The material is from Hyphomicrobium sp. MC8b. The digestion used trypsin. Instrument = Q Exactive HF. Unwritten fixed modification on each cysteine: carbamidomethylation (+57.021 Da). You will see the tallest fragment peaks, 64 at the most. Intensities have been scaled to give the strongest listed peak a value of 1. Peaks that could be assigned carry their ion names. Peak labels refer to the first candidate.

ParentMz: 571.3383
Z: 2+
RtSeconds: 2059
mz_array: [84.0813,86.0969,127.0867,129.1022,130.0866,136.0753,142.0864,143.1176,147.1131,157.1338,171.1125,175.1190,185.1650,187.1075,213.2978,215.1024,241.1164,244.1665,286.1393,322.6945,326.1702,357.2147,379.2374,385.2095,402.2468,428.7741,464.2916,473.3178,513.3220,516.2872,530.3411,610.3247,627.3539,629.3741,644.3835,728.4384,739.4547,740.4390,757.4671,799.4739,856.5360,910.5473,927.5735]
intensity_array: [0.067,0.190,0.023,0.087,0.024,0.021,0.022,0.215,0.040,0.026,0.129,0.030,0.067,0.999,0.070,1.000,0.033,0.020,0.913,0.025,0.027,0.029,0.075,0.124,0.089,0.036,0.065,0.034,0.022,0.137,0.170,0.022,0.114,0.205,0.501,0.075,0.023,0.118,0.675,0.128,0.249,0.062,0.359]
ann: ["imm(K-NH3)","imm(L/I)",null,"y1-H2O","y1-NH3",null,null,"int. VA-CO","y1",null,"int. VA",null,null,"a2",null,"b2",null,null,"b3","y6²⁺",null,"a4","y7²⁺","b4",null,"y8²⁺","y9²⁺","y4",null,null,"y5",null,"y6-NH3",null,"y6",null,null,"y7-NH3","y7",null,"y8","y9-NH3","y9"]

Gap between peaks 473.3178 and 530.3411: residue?
The spacing comes out at 57.0233. That corresponds to glycine (G), residue mass 57.0215.

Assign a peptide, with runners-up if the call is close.
DVAVLNGGLRK
Confidence: 99%

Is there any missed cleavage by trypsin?
1 altogether: after R10.

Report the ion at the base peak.
For m/z 215.1024, the assignment is b2: the first 2 residues (DV), charge 1+.